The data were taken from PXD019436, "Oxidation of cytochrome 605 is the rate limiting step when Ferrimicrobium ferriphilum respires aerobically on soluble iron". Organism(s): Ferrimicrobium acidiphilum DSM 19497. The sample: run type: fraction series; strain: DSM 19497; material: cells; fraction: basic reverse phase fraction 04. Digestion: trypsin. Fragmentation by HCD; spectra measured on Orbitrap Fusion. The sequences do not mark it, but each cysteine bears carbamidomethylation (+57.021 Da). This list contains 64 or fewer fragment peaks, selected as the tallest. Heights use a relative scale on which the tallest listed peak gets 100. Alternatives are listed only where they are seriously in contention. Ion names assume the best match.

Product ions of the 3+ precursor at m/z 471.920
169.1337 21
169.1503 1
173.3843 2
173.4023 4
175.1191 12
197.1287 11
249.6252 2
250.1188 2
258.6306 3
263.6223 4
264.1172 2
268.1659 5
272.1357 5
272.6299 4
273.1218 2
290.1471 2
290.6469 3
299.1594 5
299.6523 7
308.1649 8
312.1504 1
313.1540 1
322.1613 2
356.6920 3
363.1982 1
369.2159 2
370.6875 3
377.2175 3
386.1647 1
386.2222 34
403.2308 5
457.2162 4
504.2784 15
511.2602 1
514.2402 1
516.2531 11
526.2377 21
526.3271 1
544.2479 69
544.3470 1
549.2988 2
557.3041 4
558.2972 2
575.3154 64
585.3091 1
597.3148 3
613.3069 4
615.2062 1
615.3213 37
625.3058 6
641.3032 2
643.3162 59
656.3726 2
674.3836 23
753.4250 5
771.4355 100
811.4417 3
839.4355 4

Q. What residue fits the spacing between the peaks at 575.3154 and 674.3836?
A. The peaks are 99.0682 apart, matching valine (V) with residue mass 99.0684.

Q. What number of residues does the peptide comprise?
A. 13 amino acid residues.

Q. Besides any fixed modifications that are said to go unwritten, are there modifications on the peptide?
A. No modification to report.

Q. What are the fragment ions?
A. y_1 175.12, y_2 290.15, y_3 403.23, y_4 504.28, y_5 575.32, y_6 674.38, y_7 771.44, y_7++ 386.22, b_4 457.22, b_5 544.25, b_5++ 272.63, b_6 643.32, b_6++ 322.16, b_7++ 370.69, b_8 839.44, y_2-H2O 272.14, y_2-NH3 273.12, y_5-H2O 557.30, y_6-H2O 656.37, y_7-H2O 753.43, y_7-H2O++ 377.22, b_5-H2O 526.24, b_5-H2O++ 263.62, b_5-NH3++ 264.12, b_6-H2O 625.31, b_6-H2O++ 313.15, a_5 516.25, a_6 615.32, a_8 811.44, internal-VP-CO 169.13, internal-VP 197.13, internal-PVA 268.17, internal-PVAT 369.22

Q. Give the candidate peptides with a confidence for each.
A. ARDNSVPVATIDR
Confidence: 0.99

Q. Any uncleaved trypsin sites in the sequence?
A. 1, C-terminal to R2.